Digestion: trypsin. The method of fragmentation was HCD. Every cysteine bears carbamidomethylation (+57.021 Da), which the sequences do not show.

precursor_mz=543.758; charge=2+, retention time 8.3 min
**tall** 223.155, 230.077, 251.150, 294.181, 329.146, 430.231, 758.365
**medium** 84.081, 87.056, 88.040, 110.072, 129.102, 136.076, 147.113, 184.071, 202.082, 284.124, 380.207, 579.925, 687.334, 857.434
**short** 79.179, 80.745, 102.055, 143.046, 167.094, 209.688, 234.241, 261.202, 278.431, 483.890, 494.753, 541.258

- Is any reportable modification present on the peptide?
  No modifications to list.

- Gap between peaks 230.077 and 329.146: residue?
  gap=99.069; residue=valine (V); residue mass=99.068

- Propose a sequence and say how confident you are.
  NDVAEQPADK
How sure: 99%

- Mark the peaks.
  immonium K-NH3 84.081
a1 87.056
immonium D 88.040
immonium E 102.055
y1-H2O 129.102
y1 147.113
a2 202.082
b2 230.077
int(PAD) 284.124
b3 329.146
y4 430.231
y5-NH3 541.258
y6 687.334
y7 758.365
y8 857.434

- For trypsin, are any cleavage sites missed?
  No missed sites.